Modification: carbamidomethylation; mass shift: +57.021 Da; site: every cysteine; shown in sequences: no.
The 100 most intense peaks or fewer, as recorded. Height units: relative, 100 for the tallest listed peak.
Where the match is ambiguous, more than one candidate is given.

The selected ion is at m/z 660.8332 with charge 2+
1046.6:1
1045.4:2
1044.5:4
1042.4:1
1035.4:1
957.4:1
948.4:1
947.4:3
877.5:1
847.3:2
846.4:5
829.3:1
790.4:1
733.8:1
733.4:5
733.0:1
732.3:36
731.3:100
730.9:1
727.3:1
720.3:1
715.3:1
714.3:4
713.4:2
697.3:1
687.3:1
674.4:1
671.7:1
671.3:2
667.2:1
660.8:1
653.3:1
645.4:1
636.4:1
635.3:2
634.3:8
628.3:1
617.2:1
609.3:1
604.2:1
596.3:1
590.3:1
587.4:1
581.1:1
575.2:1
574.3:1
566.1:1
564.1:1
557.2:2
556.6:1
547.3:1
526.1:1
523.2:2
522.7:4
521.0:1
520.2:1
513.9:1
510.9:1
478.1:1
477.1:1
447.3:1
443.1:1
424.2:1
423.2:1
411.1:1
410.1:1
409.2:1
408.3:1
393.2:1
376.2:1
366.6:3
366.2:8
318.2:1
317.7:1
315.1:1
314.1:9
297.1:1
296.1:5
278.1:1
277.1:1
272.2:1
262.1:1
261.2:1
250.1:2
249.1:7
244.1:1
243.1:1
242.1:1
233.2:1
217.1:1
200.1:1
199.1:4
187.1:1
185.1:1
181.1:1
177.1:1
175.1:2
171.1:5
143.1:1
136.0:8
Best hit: IYPTDPPNTFR
How sure: 99%
Elemental formula: C61H89N15O18
Calculated mass: 1319.6510 Da
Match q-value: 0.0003
Neutral mass: 1319.652 Da
Peak labels:
731.3 y6+
732.3 y6+ iso1
366.2 y6++
136.0 immonium Y
634.3 y5+
249.1 a2+
846.4 y7+
1044.5 y9+
714.3 y6-NH3+
522.7 y9++
947.4 y8+
635.3 y5+ iso1
175.1 y1+
1045.4 y9+ iso1
847.3 y7+ iso1
948.4 y8+ iso1
715.3 y6-NH3+ iso1

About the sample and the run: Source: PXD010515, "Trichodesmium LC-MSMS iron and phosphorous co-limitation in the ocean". The material is from Trichodesmium erythraeum IMS101. Sample details: strain: IMS101. Cleavage enzyme: trypsin. The data come from Orbitrap Fusion. MS2 resolution: low (0.5 m/z tolerance).